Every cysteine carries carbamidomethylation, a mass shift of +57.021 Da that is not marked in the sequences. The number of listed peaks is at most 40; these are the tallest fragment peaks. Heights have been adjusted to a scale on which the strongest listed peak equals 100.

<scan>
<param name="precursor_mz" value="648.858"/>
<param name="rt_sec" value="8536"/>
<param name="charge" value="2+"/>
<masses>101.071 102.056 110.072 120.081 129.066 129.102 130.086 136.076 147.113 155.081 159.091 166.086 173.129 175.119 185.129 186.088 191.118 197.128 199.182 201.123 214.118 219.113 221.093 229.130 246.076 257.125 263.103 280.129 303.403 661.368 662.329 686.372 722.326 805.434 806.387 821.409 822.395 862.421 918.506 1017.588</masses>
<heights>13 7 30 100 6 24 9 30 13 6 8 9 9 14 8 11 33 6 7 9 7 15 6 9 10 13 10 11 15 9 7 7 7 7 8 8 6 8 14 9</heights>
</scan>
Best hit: GAGALLQHGLVNF, high
Mods: none; Cleavages seen: 8 of 12; From protein: Serine--tRNA ligase, mitochondrial (SARS2, Q9NP81); Residues: 233-245; Organism: Homo sapiens; Residues the ladder does not order: G1-A2, L5-Q7, H8-G9
Fragment ions: 120.08 -> immonium F | 110.07 -> immonium H | 918.51 -> b10 | 101.07 -> a2 | 257.13 -> b4 | 186.09 -> b3 | 280.13 -> y2 | 263.10 -> y2-17 | 1017.59 -> b11 | 229.13 -> a4 | 166.09 -> y1 | 185.13 -> int(AL) | 686.37 -> y6 | 805.43 -> b9 | 214.12 -> int(VN) | 129.07 -> b2

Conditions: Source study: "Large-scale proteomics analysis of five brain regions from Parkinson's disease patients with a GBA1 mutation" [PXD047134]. The sample is from Homo sapiens. Conditions of this sample: material: brain tissue; clinical group: idiopathic Parkinson's disease. Protein cleavage by trypsin. Run on Q Exactive HF, fragmented with HCD.